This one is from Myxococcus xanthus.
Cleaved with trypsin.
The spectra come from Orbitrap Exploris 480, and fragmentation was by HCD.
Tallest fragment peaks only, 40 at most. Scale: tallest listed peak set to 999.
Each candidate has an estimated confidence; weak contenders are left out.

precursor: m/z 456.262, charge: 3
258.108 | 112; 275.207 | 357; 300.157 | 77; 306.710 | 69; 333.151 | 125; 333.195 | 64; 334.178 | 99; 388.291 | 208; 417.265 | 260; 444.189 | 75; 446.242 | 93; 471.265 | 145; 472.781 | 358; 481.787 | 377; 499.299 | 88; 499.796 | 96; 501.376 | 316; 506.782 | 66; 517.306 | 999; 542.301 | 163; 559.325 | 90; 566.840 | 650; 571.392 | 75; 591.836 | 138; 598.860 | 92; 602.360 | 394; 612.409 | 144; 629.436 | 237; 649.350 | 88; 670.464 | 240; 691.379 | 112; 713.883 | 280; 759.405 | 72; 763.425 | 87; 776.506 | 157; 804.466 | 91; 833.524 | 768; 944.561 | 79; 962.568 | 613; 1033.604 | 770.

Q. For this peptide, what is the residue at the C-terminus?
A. Residue: lysine (K).

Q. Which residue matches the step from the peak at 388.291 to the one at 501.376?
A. A difference of 113.085 is observed; it matches leucine or isoleucine (L/I), residue mass 113.084.

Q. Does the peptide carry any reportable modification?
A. No, nothing to report.

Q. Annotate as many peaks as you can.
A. y9^2+ at 517.306, y9 at 1033.604, y7 at 833.524, y10^2+ at 566.840, y8 at 962.568, y11^2+ at 602.360, y8^2+ at 481.787, y8-H2O^2+ at 472.781, y2 at 275.207, y4 at 501.376, y7^2+ at 417.265, y5 at 629.436, y3 at 388.291, y6 at 776.506, y5-NH3 at 612.409, internal AEG at 258.108, b3 at 334.178, internal GFQL at 446.242, y8-H2O at 944.561, internal VAE at 300.157, y5-NH3^2+ at 306.710

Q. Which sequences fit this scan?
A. YAVAEGFQLLKK, very strong

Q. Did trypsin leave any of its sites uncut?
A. 1, on the C-terminal side of K11.

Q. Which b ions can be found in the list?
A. b3.